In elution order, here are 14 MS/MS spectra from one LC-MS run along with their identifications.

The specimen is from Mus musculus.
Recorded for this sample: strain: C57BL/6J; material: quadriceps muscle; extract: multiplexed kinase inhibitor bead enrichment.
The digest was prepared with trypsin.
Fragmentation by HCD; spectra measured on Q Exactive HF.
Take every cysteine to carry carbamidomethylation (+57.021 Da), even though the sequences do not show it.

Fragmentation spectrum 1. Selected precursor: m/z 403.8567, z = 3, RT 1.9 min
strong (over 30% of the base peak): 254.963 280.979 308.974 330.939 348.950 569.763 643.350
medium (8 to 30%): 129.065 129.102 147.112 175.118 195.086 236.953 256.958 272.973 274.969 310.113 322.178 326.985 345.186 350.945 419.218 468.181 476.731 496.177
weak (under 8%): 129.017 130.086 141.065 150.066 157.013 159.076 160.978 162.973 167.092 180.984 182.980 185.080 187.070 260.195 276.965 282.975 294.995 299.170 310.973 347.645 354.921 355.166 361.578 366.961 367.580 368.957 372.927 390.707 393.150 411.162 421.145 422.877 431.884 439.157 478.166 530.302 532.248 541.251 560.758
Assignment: QEDCVVM[Oxidation]KGK, probability 0.90
PTMs: oxidation on M7 | Calculated monoisotopic mass: 1208.5529 Da | Backbone bonds with an ion: 4 of 9 | Measured neutral mass: 1208.548 Da | Order not fixed by the main ion series: C4-G9
Peaks accounted for: y(1)-H2O+ (129.102); y(1)-NH3+ (130.086); y(1)+ (147.112); y(7)++ (419.218); y(8)++ (476.731); y(9)-H2O++ (532.248); y(9)++ (541.251)

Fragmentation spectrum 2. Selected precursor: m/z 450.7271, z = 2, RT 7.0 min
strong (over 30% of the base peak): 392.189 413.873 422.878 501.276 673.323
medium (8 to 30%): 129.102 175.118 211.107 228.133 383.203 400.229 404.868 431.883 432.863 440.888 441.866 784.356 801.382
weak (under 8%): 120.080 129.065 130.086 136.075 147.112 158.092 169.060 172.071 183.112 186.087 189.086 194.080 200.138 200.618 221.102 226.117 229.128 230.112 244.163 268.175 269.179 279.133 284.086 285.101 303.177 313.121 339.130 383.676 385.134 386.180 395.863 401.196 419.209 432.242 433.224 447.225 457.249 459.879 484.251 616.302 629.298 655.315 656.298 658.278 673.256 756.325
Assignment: VQGDTPQR, probability 0.99
PTMs: none | Calculated monoisotopic mass: 899.4461 Da | Backbone bonds with an ion: 7 of 7 | Measured neutral mass: 899.440 Da | Order not fixed by the main ion series: none
Peaks accounted for: y(1)-NH3+ (158.092); y(1)+ (175.118); QG internal (186.087); a(2)+ (200.138); b(2)-NH3+ (211.107); PQ internal (226.117); b(2)+ (228.133); y(2)+ (303.177); y(3)-NH3+ (383.203); y(7)-H2O++ (392.189); y(3)+ (400.229); y(7)++ (401.196); y(4)-NH3+ (484.251); y(4)+ (501.276); y(5)+ (616.302); y(6)-H2O+ (655.315); y(6)-NH3+ (656.298); y(6)+ (673.323); y(7)-NH3+ (784.356); y(7)+ (801.382)

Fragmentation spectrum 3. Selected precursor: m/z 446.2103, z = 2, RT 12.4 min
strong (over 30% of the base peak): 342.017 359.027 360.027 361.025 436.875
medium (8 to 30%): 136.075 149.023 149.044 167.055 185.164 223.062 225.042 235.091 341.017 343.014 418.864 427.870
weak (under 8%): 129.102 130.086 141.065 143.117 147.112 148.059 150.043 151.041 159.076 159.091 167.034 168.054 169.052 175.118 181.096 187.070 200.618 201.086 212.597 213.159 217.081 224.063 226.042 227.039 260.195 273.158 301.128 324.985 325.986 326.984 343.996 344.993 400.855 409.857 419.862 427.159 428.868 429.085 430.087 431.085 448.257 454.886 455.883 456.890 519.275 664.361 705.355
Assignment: DAWDKEK, probability 0.90
PTMs: none | Calculated monoisotopic mass: 890.4134 Da | Backbone bonds with an ion: 3 of 6 | Measured neutral mass: 890.406 Da | Order not fixed by the main ion series: D1-A2, D4-E6
Peaks accounted for: y(1)-H2O+ (129.102); y(1)-NH3+ (130.086); y(1)+ (147.112); a(2)+ (159.076); W immonium (159.091); b(2)+ (187.070); y(4)+ (519.275); y(5)+ (705.355)

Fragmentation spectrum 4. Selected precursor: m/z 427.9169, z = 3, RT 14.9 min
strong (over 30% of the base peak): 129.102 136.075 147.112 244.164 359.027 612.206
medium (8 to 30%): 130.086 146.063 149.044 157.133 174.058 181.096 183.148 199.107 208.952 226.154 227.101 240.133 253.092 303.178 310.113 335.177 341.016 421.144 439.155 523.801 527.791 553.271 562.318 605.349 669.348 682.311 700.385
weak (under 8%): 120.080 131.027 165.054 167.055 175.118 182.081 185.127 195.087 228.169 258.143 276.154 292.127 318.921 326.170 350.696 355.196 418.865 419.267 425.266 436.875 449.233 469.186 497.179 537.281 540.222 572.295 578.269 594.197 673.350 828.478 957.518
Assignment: KVPEKPEVVEK, probability 0.90
PTMs: none | Calculated monoisotopic mass: 1280.7340 Da | Backbone bonds with an ion: 6 of 10 | Measured neutral mass: 1280.729 Da | Order not fixed by the main ion series: K1-V2, P6-V9
Peaks accounted for: y(1)-H2O+ (129.102); y(1)-NH3+ (130.086); y(1)+ (147.112); b(2)+ (228.169); y(2)-H2O+ (258.143); y(2)+ (276.154); y(6)++ (350.696); y(9)++ (527.791); y(6)+ (700.385); y(7)+ (828.478); y(8)+ (957.518)

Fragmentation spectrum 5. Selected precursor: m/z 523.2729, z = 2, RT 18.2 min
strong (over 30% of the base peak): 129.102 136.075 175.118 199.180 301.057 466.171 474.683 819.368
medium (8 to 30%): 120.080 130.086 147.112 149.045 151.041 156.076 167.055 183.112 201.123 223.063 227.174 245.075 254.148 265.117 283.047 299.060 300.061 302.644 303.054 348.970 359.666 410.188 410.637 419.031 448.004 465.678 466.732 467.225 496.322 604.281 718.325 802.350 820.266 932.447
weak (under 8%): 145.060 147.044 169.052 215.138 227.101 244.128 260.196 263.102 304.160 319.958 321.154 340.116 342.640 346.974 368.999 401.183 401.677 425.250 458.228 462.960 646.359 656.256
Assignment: LLTNHYER, probability 0.99
PTMs: none | Calculated monoisotopic mass: 1044.5352 Da | Backbone bonds with an ion: 7 of 7 | Measured neutral mass: 1044.531 Da | Order not fixed by the main ion series: none
Peaks accounted for: Y immonium (136.075); y(1)+ (175.118); a(2)+ (199.180); LT internal (215.138); b(2)+ (227.174); y(4)++ (302.644); y(2)+ (304.160); y(5)++ (359.666); y(6)-H2O++ (401.183); y(6)-NH3++ (401.677); y(6)++ (410.188); y(7)++ (466.732); y(3)+ (467.225); y(4)+ (604.281); y(5)+ (718.325); y(6)-NH3+ (802.350); y(6)+ (819.368); y(7)+ (932.447)

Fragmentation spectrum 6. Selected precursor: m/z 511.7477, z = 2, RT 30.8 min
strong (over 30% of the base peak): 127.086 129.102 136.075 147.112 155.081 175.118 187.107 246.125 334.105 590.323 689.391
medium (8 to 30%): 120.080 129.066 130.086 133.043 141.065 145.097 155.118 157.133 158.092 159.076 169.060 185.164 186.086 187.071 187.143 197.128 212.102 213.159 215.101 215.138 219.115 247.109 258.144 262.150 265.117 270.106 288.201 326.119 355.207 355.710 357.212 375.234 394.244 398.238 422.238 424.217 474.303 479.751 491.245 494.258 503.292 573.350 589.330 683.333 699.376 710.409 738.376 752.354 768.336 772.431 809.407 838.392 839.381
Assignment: DAM[Oxidation]VSQLSR, probability 0.99
PTMs: oxidation on M3 | Calculated monoisotopic mass: 1021.4862 Da | Backbone bonds with an ion: 7 of 8 | Measured neutral mass: 1021.481 Da | Order not fixed by the main ion series: D1-A2
Peaks accounted for: y(1)-NH3+ (158.092); a(2)+ (159.076); b(2)-H2O+ (169.060); y(1)+ (175.118); b(2)+ (187.071); y(2)+ (262.150); b(3)-CH4SO+ (270.106); b(3)+ (334.105); y(3)+ (375.234); p-CH4SO++ (479.751); y(4)+ (503.292); y(5)+ (590.323); y(6)+ (689.391); y(7)-CH4SO+ (772.431)

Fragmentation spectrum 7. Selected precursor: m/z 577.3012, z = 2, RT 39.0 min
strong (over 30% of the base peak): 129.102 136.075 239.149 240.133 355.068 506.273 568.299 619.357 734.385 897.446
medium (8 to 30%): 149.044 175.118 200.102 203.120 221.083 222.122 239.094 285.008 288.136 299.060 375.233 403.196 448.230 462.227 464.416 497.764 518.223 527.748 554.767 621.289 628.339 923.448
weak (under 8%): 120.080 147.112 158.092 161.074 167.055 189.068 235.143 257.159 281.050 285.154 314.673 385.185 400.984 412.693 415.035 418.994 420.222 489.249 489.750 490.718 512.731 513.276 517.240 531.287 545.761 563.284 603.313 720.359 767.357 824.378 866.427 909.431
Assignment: QKYDIMTVR, probability 0.99
PTMs: none | Calculated monoisotopic mass: 1152.5961 Da | Backbone bonds with an ion: 7 of 8 | Measured neutral mass: 1152.588 Da | Order not fixed by the main ion series: T7-V8
Peaks accounted for: Y immonium (136.075); y(1)-NH3+ (158.092); y(1)+ (175.118); b(2)-H2O+ (239.149); b(2)-NH3+ (240.133); b(2)+ (257.159); y(3)+ (375.233); b(3)-NH3+ (403.196); b(3)+ (420.222); y(4)-NH3+ (489.249); y(4)+ (506.273); y(8)++ (513.276); b(4)-H2O+ (517.240); b(4)-NH3+ (518.223); p-H2O++ (568.299); y(5)+ (619.357); y(6)+ (734.385); y(7)+ (897.446)

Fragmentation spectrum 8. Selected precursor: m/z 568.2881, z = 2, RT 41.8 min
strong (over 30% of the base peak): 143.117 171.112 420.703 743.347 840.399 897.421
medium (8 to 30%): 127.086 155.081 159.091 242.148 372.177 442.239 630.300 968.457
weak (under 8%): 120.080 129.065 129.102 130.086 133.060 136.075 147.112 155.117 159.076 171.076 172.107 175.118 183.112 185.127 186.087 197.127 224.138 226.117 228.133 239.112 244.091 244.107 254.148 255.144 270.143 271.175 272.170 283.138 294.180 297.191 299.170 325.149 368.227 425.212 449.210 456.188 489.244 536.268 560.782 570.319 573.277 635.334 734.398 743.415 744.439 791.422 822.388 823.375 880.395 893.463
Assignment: GTWGVVSAGSSK, probability 0.90
PTMs: none | Calculated monoisotopic mass: 1134.5669 Da | Backbone bonds with an ion: 6 of 11 | Measured neutral mass: 1134.562 Da | Order not fixed by the main ion series: G1-T2, S7-S11
Peaks accounted for: y(1)-H2O+ (129.102); y(1)-NH3+ (130.086); y(1)+ (147.112); b(2)+ (159.076); W immonium (159.091); y(6)+ (536.268); y(7)+ (635.334); y(8)+ (734.398); y(9)+ (791.422)

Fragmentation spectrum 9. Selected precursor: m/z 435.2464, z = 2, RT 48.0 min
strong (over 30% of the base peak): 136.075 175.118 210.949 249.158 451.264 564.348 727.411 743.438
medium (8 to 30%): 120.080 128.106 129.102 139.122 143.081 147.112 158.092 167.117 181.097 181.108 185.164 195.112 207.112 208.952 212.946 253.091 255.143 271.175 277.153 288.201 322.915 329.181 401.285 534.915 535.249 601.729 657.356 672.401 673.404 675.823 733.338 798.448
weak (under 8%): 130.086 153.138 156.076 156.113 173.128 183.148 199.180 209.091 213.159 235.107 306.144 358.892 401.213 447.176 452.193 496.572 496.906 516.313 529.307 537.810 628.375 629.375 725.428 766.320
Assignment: AAYIYIR, probability 0.99
PTMs: none | Calculated monoisotopic mass: 868.4807 Da | Backbone bonds with an ion: 6 of 6 | Measured neutral mass: 868.478 Da | Order not fixed by the main ion series: none
Peaks accounted for: Y immonium (136.075); b(2)+ (143.081); y(1)-NH3+ (158.092); y(1)+ (175.118); y(2)-NH3+ (271.175); y(2)+ (288.201); b(3)+ (306.144); b(4)-H2O+ (401.213); y(3)+ (451.264); y(4)+ (564.348); y(5)+ (727.411); y(6)+ (798.448)

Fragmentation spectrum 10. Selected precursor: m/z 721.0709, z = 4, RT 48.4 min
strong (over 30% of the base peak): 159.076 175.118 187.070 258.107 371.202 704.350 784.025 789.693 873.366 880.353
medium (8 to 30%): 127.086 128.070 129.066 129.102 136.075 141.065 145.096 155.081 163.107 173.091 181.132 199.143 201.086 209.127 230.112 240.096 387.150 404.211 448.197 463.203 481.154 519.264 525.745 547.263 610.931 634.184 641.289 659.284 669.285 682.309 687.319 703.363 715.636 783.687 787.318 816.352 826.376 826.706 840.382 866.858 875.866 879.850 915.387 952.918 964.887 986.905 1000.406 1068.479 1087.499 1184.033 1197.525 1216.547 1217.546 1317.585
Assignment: GEAEQPGGGGHGPAPQHTETLGFYESDR, probability 0.90
PTMs: none | Calculated monoisotopic mass: 2880.2699 Da | Backbone bonds with an ion: 12 of 27 | Measured neutral mass: 2880.254 Da | Order not fixed by the main ion series: G1-E2, P6-G7, G8-A14, P15-H17, T20-L21, F23-D27
Peaks accounted for: Y immonium (136.075); a(2)+ (159.076); y(1)+ (175.118); b(2)+ (187.070); a(3)+ (230.112); b(3)-H2O+ (240.096); b(3)+ (258.107); b(4)+ (387.150); PGGGGH internal (463.203); a(7)+ (641.289); b(7)+ (669.285); y(23)+++ (789.693); y(6)+ (816.352); y(14)++ (840.382); y(7)+ (873.366); y(9)+ (1087.499); y(23)++ (1184.033); y(10)+ (1216.547); y(10)+ 13C (1217.546); y(11)+ (1317.585)

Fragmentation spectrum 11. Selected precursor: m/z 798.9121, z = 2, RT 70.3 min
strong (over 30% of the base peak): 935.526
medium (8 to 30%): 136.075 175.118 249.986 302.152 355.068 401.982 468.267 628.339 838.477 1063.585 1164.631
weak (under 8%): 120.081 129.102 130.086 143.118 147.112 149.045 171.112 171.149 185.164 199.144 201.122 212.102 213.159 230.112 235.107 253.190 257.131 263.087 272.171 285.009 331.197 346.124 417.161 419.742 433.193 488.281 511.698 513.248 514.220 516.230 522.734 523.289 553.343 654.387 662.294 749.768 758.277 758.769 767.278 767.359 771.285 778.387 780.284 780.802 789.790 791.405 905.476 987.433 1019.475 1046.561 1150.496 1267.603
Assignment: VAMMTQPPSTPALPR, probability 0.99
PTMs: none | Calculated monoisotopic mass: 1595.8164 Da | Backbone bonds with an ion: 10 of 14 | Measured neutral mass: 1595.810 Da | Order not fixed by the main ion series: V1-A2, P8-S9, P11-L13
Peaks accounted for: a(2)+ (143.118); b(2)+ (171.112); y(1)+ (175.118); TQ-H2O internal (212.102); TQ internal (230.112); MM internal (263.087); y(2)+ (272.171); b(3)+ (302.152); y(8)++ (419.742); b(4)+ (433.193); y(9)++ (468.267); b(5)-H2O+ (516.230); y(10)-H2O++ (523.289); y(5)+ (553.343); y(6)+ (654.387); b(6)+ (662.294); y(8)+ (838.477); y(9)+ (935.526); y(10)-NH3+ (1046.561); y(10)+ (1063.585); y(11)+ (1164.631)
Probably mixed in: VLYAYGYYTGDPSK, charge 2, m/z 798.88; its peaks: y(1)+ (147.112); b(2)+ (213.159); y(3)+ (331.197); y(7)+ (767.359); y(9)+ (987.433); y(10)+ (1150.496)

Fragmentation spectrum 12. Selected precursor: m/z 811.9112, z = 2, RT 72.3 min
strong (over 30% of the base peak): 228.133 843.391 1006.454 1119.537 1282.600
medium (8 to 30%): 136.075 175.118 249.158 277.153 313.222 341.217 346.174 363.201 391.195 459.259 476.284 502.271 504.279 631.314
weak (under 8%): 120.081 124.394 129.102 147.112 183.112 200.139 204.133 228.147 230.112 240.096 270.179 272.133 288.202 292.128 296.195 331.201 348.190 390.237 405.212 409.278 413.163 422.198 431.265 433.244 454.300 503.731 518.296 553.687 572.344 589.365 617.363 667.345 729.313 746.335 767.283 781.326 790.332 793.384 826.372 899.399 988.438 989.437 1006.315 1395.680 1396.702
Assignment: AGVIYIYPDEAAANR, probability 0.99
PTMs: none | Calculated monoisotopic mass: 1621.8100 Da | Backbone bonds with an ion: 9 of 14 | Measured neutral mass: 1621.808 Da | Order not fixed by the main ion series: A1-V3, A11-N14
Peaks accounted for: Y immonium (136.075); y(1)+ (175.118); a(3)+ (200.139); b(3)+ (228.133); IY-CO internal (249.158); GVI internal (270.179); y(2)-NH3+ (272.133); IY internal (277.153); a(4)+ (313.222); b(4)+ (341.217); IYI internal (390.237); PDEA internal (413.163); y(8)++ (422.198); GVIY internal (433.244); a(5)+ (476.284); y(5)+ (502.271); y(9)++ (503.731); b(5)+ (504.279); a(6)+ (589.365); b(6)+ (617.363); y(6)+ (631.314); y(7)-NH3+ (729.313); y(7)+ (746.335); y(8)-NH3+ (826.372); y(8)+ (843.391); y(9)-H2O+ (988.438); y(9)+ (1006.454); y(10)+ (1119.537); y(11)+ (1282.600); y(12)+ (1395.680)

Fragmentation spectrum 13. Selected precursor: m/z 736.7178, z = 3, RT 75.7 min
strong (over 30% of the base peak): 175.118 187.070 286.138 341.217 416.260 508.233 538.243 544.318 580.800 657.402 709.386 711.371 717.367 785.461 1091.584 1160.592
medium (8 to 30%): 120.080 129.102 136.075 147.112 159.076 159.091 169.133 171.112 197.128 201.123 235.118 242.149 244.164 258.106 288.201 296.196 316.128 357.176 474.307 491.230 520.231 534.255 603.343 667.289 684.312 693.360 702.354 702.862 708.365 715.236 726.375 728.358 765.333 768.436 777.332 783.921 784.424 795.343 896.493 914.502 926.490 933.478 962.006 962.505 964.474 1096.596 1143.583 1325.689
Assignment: DAVAGEVVAAPHPWVPPSSPPK, probability 0.90
PTMs: none | Calculated monoisotopic mass: 2207.1375 Da | Backbone bonds with an ion: 10 of 21 | Measured neutral mass: 2207.132 Da | Order not fixed by the main ion series: D1-A2, G5-V7, V8-A10, P11-H12, P13-V15, P16-S19
Peaks accounted for: y(1)-H2O+ (129.102); y(1)+ (147.112); a(2)+ (159.076); W immonium (159.091); y(3)++ (171.112); b(2)+ (187.070); AVA internal (242.149); y(2)+ (244.164); AGE internal (258.106); b(3)+ (286.138); y(3)+ (341.217); b(4)+ (357.176); y(7)+ (709.386); y(15)++ (783.921); y(15)++ 13C (784.424); y(18)++ (926.490); y(19)++ (962.006); y(19)++ 13C (962.505); y(10)+ (1091.584); y(12)+ (1325.689)

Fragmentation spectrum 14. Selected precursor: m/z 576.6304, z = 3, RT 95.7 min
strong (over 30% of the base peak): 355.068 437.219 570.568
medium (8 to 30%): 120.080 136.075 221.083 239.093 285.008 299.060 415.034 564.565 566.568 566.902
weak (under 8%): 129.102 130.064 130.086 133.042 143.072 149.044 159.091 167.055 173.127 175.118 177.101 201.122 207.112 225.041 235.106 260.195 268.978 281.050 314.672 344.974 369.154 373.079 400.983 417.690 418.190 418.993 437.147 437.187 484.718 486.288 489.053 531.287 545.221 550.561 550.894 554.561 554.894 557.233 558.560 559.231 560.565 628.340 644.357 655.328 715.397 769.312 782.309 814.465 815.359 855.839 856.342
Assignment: DPVTLECVVAGTPELK, probability 0.90
PTMs: only the fixed ones | Calculated monoisotopic mass: 1726.8811 Da | Backbone bonds with an ion: 7 of 15 | Measured neutral mass: 1726.869 Da | Order not fixed by the main ion series: D1-E6, G11-T12, P13-E14, L15-K16
Peaks accounted for: y(1)-H2O+ (129.102); y(1)-NH3+ (130.086); C(cam) immonium (133.042); y(2)+ (260.195); y(4)+ (486.288); y(6)+ (644.357); b(6)+ (655.328); y(7)+ (715.397); y(8)+ (814.465); b(7)+ (815.359)